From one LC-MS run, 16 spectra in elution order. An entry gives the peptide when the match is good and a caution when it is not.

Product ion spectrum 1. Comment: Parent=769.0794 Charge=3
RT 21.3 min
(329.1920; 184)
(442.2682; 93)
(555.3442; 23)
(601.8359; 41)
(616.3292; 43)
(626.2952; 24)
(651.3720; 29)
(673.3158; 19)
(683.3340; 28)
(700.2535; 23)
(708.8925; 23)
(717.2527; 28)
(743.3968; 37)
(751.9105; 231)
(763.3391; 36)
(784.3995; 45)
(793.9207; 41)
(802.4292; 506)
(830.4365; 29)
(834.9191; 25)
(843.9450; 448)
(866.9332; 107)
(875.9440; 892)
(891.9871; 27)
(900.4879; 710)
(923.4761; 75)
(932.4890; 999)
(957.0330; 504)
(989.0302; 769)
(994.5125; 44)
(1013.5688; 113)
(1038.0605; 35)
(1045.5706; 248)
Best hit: NTLLIM[Oxidation]TSNVGSSVIEK[Carbamidomethyl]GGRR 0.30; NTLLIM[Oxidation]TSNVGSSVIE[Carbamidomethyl]KGGRR 0.05
Localization is not certain.
Assigned peaks under the best match: 601.8359 y11^2+, 651.3720 y12^2+, 751.9105 y14^2+, 802.4292 y15^2+, 875.9440 y16^2+, 932.4890 y17^2+, 989.0302 y18^2+, 1045.5706 y19^2+, 442.2682 b4, 555.3442 b5, 743.3968 y14-NH3^2+, 793.9207 y15-NH3^2+, 843.9450 y16-CH4SO^2+, 866.9332 y16-H2O^2+, 900.4879 y17-CH4SO^2+, 923.4761 y17-H2O^2+, 957.0330 y18-CH4SO^2+, 1013.5688 y19-CH4SO^2+

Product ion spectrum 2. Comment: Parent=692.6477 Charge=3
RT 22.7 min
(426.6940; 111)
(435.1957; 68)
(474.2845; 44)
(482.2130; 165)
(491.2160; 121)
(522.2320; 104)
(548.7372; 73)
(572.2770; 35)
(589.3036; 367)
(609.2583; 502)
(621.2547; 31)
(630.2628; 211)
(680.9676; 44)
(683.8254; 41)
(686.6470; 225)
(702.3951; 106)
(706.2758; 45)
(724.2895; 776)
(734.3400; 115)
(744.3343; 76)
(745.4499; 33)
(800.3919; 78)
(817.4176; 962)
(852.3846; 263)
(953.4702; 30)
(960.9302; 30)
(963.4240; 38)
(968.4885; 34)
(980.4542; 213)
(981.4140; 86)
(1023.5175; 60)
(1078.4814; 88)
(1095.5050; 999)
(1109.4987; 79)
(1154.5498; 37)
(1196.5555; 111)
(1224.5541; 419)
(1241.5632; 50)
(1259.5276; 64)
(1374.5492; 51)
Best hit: RIGFDLDYDEKDSSYN[Ammonia-loss]R 0.70
Assigned peaks: 435.1957 y3, 522.2320 y4, 609.2583 y5, 724.2895 y6, 852.3846 y7, 426.6940 y7^2+, 981.4140 y8, 491.2160 y8^2+, 548.7372 y9^2+, 1259.5276 y10, 630.2628 y10^2+, 1374.5492 y11, 474.2845 b4, 589.3036 b5, 702.3951 b6, 817.4176 b7, 1095.5050 b9, 1224.5541 b10, 734.3400 b12^2+, 706.2758 y6-H2O, 963.4240 y8-H2O, 482.2130 y8-H2O^2+, 621.2547 y10-H2O^2+, 572.2770 b5-NH3, 800.3919 b7-NH3, 1078.4814 b9-NH3, 1196.5555 a10, 686.6470 p-H2O^3+

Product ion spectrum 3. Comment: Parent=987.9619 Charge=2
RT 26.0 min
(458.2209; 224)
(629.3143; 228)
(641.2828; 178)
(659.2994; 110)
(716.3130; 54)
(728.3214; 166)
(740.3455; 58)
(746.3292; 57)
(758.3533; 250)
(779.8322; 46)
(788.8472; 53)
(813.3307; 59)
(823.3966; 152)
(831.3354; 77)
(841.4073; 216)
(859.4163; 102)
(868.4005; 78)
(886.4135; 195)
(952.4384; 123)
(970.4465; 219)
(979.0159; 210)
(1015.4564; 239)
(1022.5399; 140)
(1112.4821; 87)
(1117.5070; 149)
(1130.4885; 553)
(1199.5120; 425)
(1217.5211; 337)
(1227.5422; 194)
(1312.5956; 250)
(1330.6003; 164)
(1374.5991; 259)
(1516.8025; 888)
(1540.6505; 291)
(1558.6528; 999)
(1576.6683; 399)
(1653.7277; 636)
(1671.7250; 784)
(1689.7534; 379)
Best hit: GGSGTPTTSLEEQEDSLPVA 0.90
Elemental formula: C81H131N21O36; Precursor error: +1.4 ppm; Share of listed intensity explained: 44%; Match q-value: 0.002; Order not shown by the fragments: G1-T8, Q13-E14, D15-S16, P18-A20
Assigned peaks: 659.2994 b8, 746.3292 b9, 859.4163 b10, 1117.5070 b12, 1374.5991 b14, 1576.6683 b16, 1689.7534 b17, 641.2828 b8-H2O, 728.3214 b9-H2O, 841.4073 b10-H2O, 970.4465 b11-H2O, 1227.5422 b13-H2O, 1558.6528 b16-H2O, 1671.7250 b17-H2O, 629.3143 internal-PTTSLE

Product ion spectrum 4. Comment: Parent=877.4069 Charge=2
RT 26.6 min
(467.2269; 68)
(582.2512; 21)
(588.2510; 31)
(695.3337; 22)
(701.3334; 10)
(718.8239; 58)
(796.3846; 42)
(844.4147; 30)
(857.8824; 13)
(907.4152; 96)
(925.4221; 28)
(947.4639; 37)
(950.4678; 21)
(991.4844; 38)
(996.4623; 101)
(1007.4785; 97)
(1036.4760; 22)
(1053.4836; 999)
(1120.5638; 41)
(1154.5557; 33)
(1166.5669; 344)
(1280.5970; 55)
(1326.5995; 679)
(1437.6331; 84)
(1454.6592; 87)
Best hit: GELQC[Carbamidomethyl]IGAT[Formyl]TLDEYR 0.45; GELQC[Carbamidomethyl]IGAT[Formyl]TIDEYR 0.45
The I/L forms fit the peaks equally well.
Assigned peaks under the best match: 467.2269 y3, 582.2512 y4, 695.3337 y5, 796.3846 y6, 925.4221 y7, 996.4623 y8, 1053.4836 y9, 1166.5669 y10, 1326.5995 y11, 1454.6592 y12, 588.2510 b5, 701.3334 b6, 907.4152 y7-H2O, 1437.6331 y12-NH3, 718.8239 y12-H2O^2+, 1154.5557 b11-H2O

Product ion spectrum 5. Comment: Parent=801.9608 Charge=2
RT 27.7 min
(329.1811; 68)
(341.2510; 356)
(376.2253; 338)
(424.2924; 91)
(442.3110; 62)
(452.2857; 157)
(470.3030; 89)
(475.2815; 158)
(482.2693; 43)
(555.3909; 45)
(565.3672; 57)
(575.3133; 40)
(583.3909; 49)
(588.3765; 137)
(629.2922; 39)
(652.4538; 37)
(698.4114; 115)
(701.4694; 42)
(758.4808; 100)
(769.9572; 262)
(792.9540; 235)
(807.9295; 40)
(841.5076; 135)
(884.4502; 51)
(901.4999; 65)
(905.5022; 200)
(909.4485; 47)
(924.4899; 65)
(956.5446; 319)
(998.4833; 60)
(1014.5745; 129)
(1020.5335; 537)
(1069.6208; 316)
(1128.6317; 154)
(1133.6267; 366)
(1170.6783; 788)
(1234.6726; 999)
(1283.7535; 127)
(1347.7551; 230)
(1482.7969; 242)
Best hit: [Formyl]-KVITLDM[Oxidation]GLLVAGTK 0.50; K[Formyl]VITLDM[Oxidation]GLLVAGTK 0.40
Localization is not certain.
Assigned peaks under the best match: 376.2253 y4, 475.2815 y5, 588.3765 y6, 701.4694 y7, 758.4808 y8, 905.5022 y9, 1020.5335 y10, 1133.6267 y11, 1234.6726 y12, 1347.7551 y13, 470.3030 b4, 583.3909 b5, 698.4114 b6, 1128.6317 b10, 956.5446 y10-CH4SO, 1170.6783 y12-CH4SO, 1283.7535 y13-CH4SO, 452.2857 b4-H2O, 565.3672 b5-H2O, 884.4502 b8-H2O, 341.2510 a3, 555.3909 a5, 792.9540 p-H2O^2+, 329.1811 internal-VAGT

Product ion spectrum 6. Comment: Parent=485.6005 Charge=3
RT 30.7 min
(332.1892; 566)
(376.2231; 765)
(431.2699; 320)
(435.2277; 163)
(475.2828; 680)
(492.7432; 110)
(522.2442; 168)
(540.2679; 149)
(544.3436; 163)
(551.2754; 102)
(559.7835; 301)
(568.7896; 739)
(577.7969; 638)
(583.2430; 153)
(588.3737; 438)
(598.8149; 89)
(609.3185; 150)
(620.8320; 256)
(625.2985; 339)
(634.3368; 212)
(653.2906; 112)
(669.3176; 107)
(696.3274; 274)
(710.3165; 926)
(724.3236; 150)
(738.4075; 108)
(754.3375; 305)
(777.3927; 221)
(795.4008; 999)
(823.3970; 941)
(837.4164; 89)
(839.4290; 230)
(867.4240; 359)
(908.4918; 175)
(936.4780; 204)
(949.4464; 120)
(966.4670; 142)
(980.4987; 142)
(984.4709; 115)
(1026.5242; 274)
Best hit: VITLDMGLLVAGTK with an aluminium ion in place of three protons (+23.958 Da); the site is not settled 0.40
Assigned peaks: 376.2231 y4, 475.2828 y5, 588.3737 y6, 754.3375 b7, 867.4240 b8, 980.4987 b9, 839.4290 a8

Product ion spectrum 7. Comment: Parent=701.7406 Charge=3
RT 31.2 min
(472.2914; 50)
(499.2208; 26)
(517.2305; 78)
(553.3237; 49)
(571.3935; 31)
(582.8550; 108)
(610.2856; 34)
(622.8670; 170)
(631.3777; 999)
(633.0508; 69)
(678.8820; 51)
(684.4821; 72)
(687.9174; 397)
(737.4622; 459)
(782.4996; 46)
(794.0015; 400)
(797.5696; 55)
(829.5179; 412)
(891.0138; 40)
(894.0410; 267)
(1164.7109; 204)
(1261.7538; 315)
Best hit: STQEAIVLPPWVALAVRPR 0.90
Elemental formula: C97H159N27O25; Precursor error: -0.0 ppm; Share of listed intensity explained: 90%; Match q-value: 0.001; Order not shown by the fragments: S1-Q3, P10-V12, A13-R19
Assigned peaks: 782.4996 y7, 1164.7109 y10, 582.8550 y10^2+, 1261.7538 y11, 631.3777 y11^2+, 687.9174 y12^2+, 737.4622 y13^2+, 794.0015 y14^2+, 829.5179 y15^2+, 894.0410 y16^2+, 517.2305 b5, 622.8670 y11-NH3^2+, 499.2208 b5-H2O

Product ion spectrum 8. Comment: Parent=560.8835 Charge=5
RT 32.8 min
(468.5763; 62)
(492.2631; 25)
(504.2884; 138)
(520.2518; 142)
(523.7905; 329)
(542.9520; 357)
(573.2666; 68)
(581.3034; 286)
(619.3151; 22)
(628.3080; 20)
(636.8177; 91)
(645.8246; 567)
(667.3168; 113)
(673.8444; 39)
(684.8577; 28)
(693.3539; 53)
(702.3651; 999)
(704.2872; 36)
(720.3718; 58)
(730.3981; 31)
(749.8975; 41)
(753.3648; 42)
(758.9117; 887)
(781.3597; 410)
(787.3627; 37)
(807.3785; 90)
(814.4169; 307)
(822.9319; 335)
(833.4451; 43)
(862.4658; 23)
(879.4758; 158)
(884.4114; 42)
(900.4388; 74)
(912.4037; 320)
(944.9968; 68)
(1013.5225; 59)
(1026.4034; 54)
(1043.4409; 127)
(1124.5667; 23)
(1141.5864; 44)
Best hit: AHPDVFNMMLQILEDGRLTDSK[Carbamidomethyl]GR 0.70
Assigned peaks: 504.2884 y4, 619.3151 y5, 720.3718 y6, 833.4451 y7, 523.7905 y9^2+, 581.3034 y10^2+, 645.8246 y11^2+, 702.3651 y12^2+, 468.5763 y12^3+, 758.9117 y13^2+, 822.9319 y14^2+, 879.4758 y15^2+, 944.9968 y16^2+, 520.2518 b5, 667.3168 b6, 781.3597 b7, 912.4037 b8, 1043.4409 b9, 636.8177 y11-H2O^2+, 693.3539 y12-H2O^2+, 749.8975 y13-H2O^2+, 814.4169 y14-NH3^2+, 1026.4034 b9-NH3, 753.3648 a7, 884.4114 a8, 573.2666 internal-PDVFN

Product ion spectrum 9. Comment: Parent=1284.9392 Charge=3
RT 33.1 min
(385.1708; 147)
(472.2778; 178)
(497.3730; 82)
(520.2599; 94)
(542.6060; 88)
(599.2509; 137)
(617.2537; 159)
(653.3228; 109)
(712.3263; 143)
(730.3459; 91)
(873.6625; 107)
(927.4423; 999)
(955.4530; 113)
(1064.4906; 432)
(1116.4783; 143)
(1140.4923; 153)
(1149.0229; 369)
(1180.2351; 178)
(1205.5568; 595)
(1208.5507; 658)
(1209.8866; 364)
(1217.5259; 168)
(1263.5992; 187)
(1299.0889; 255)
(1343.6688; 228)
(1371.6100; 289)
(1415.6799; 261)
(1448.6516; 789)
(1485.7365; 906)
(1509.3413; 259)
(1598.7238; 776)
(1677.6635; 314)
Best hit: LIPGETMTLWNADIGSENPDVNLYGSHPFYMDVR at M+1 0.90
Elemental formula: C172H255N43O54S2; Share of listed intensity explained: 55%; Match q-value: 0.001; Order not shown by the fragments: L1-L9, W10-D13, G15-N18, P19-V21, N22-L23, G25-S26, P28-Y30, M31-R34
Assigned peaks: 520.2599 y4, 927.4423 y7, 1064.4906 y8, 1208.5507 y10, 1371.6100 y11, 1598.7238 y13, 955.4530 y16^2+, 1149.0229 y20^2+, 1205.5568 y21^2+, 1448.6516 y25^2+, 1140.4923 y20-NH3^2+, 385.1708 internal-PGET

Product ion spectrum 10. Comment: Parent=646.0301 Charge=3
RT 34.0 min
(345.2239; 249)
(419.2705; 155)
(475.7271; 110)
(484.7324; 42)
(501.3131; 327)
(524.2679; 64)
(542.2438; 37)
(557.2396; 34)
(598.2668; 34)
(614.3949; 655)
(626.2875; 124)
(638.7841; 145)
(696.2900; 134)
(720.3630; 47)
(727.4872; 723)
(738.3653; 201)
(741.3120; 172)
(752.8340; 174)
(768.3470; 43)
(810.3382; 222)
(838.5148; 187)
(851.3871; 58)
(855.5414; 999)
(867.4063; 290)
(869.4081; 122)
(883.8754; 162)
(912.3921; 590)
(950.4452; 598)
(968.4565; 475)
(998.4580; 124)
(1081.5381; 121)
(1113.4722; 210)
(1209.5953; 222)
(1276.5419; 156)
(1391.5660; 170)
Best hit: VPEPTVDETIQILK[Formyl]GLR 0.85
Elemental formula: C86H146N22O28; Precursor error: +0.4 ppm; Share of listed intensity explained: 63%; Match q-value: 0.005; Order not shown by the fragments: V1-T5, V6-D7, G15-R17
Assigned peaks: 345.2239 y3, 501.3131 y4, 614.3949 y5, 727.4872 y6, 855.5414 y7, 524.2679 b5, 738.3653 b7, 867.4063 b8, 968.4565 b9, 1081.5381 b10, 1209.5953 b11, 838.5148 y7-NH3, 950.4452 b9-H2O, 542.2438 internal-PTVDE

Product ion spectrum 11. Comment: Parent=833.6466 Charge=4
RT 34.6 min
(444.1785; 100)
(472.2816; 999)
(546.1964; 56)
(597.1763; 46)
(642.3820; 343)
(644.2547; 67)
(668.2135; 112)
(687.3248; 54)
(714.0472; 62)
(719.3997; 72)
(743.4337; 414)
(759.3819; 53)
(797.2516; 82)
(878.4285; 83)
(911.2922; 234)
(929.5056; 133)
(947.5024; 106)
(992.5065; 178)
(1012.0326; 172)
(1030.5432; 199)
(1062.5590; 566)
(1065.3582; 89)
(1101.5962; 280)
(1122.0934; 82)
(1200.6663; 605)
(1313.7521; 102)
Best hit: AENEAEEGGPTVTESDIQHIVATWTGIPVEK and an aluminium ion in place of three protons (+23.958 Da), position not fixed by the fragments 0.90
Assigned peaks: 472.2816 y4, 642.3820 y6, 743.4337 y7, 929.5056 y8, 1030.5432 y9, 1101.5962 y10, 1200.6663 y11, 1313.7521 y12, 947.5024 y17^2+, 1012.0326 y18^2+, 1062.5590 y19^2+, 444.1785 b4, 668.2135 b6, 797.2516 b7, 911.2922 b9

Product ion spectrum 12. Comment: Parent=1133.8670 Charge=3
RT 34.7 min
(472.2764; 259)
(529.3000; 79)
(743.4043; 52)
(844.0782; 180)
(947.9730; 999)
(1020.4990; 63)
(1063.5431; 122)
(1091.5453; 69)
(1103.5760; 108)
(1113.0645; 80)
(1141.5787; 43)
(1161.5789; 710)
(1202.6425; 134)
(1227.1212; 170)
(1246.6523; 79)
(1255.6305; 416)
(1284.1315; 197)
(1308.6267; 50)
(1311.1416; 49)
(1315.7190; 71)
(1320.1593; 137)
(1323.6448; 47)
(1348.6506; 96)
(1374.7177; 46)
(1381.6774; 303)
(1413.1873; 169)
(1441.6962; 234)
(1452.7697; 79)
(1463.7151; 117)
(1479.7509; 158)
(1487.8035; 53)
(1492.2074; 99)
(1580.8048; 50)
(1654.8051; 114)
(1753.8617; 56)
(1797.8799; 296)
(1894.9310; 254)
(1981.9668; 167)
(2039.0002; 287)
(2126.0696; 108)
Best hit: AESETGE[Carbamidomethyl]EGPMVTESDIQHIVSSWTGIPVEK 0.20; AESETGEE[Carbamidomethyl]GPMVTESDIQHIVSSWTGIPVEK 0.05; AESE[Carbamidomethyl]TGEEGPMVTESDIQHIVSSWTGIPVEK 0.05; AE[Carbamidomethyl]SETGEEGPMVTESDIQHIVSSWTGIPVEK 0.05
Localization is not certain.
Assigned peaks under the best match: 472.2764 y4, 1103.5760 y10, 1202.6425 y11, 1315.7190 y12, 1452.7697 y13, 2126.0696 y19, 1063.5431 y19^2+, 1113.0645 y20^2+, 1227.1212 y22^2+, 1255.6305 y23^2+, 1320.1593 y24^2+, 1413.1873 y25^2+, 1441.6962 y26^2+, 1492.2074 y27^2+, 1311.1416 y24-H2O^2+

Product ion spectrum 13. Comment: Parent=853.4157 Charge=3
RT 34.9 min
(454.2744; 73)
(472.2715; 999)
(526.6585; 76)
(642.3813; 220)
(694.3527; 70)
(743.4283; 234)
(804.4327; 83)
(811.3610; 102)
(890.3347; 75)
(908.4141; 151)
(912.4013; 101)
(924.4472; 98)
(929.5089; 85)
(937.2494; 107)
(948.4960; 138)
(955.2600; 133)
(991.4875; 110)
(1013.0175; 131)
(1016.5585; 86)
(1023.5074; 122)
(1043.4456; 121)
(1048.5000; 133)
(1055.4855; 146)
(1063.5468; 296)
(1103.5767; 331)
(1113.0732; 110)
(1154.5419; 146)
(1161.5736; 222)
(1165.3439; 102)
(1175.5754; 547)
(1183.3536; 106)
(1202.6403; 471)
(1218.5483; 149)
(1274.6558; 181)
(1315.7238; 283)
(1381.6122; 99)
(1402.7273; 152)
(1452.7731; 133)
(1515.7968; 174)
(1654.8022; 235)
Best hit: AHPDVFNMMLQILEDGRLTDS[Formyl]K 0.20; AHPDVFNMMLQILEDGRLT[Formyl]DSK 0.15
Localization is not certain.
Assigned peaks under the best match: 804.4327 y7, 1048.5000 y9, 1161.5736 y10, 1274.6558 y11, 1402.7273 y12, 1515.7968 y13, 1175.5754 y20^2+, 912.4013 b8, 1043.4456 b9

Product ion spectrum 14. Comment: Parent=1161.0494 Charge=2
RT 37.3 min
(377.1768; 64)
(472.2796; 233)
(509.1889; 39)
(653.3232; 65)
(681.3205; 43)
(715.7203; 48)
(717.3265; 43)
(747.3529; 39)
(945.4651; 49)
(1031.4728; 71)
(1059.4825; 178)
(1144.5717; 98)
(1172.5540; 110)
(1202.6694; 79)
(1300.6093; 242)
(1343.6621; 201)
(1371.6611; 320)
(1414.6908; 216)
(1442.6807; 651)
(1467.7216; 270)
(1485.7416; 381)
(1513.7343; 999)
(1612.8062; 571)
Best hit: YTDESLVAAAQLS[Formyl]YQYISDR 0.65; YTDESLVAAAQLSYQYIS[Formyl]DR 0.15
Localization is not certain.
Assigned peaks under the best match: 377.1768 y3, 653.3232 y5, 1059.4825 y8, 1172.5540 y9, 1300.6093 y10, 1371.6611 y11, 1442.6807 y12, 1513.7343 y13, 1612.8062 y14, 509.1889 b4

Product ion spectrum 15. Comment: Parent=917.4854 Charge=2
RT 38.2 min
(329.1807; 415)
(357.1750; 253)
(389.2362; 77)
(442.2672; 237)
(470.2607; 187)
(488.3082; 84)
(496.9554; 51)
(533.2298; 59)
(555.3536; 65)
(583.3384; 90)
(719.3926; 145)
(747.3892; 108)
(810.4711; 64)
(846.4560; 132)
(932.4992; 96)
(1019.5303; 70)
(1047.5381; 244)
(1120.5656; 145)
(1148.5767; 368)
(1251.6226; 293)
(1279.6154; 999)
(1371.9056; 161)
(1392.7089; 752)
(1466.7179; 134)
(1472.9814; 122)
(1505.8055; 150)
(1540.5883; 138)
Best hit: NTLLIMTS[Formyl]NVGSSVIEK 0.30; NTLLIMTSNVGS[Formyl]SVIEK 0.25; NTLLIMTSNVGSS[Formyl]VIEK 0.25; NTLLIMT[Formyl]SNVGSSVIEK 0.05
Localization is not certain.
Assigned peaks under the best match: 389.2362 y3, 488.3082 y4, 719.3926 y7, 932.4992 y9, 1047.5381 y10, 1148.5767 y11, 1279.6154 y12, 1392.7089 y13, 1505.8055 y14, 329.1807 b3, 442.2672 b4, 555.3536 b5

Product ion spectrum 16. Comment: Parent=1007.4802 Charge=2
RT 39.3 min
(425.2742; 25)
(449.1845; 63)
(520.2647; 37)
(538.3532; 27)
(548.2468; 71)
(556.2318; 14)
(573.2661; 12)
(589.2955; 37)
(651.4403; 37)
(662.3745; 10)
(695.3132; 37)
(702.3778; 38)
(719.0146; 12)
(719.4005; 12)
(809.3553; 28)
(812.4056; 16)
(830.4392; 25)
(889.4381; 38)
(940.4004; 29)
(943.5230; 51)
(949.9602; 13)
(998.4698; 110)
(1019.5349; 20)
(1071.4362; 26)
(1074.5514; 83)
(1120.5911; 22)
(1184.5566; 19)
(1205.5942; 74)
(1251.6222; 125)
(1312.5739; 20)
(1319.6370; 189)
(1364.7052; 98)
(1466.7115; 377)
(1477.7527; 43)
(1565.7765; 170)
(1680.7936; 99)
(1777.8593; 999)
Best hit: [Formyl]-AHPDVFNMMLQILEDGR 0.90
Elemental formula: C87H136N24O27S2; Precursor error: +0.5 ppm; Share of listed intensity explained: 83%; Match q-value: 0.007; Order not shown by the fragments: A1-H2, L13-R17
Assigned peaks: 589.2955 y5, 702.3778 y6, 830.4392 y7, 943.5230 y8, 1074.5514 y9, 1205.5942 y10, 1319.6370 y11, 1466.7115 y12, 1565.7765 y13, 1680.7936 y14, 1777.8593 y15, 889.4381 y15^2+, 449.1845 b4, 548.2468 b5, 695.3132 b6, 809.3553 b7, 940.4004 b8, 1071.4362 b9, 1312.5739 b11, 998.4698 p-H2O^2+, 573.2661 internal-PDVFN

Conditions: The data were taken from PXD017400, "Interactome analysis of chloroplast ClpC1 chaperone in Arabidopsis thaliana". The biological material was derived from Arabidopsis thaliana. In vivo substrate trapping of the chloroplast chaperone CLPC1 in Arabidopsis thaliana. Rosette leaf extracts from plants expressing STREPII-tagged CLPC1 wild type or a Walker B trap mutant were affinity purified and analysed by gel-slice LC-MS/MS to find enriched interactors. Sample conditions: material: rosette leaf, StrepTactin affinity eluate. Digested with trypsin. Instrument used: Q Exactive.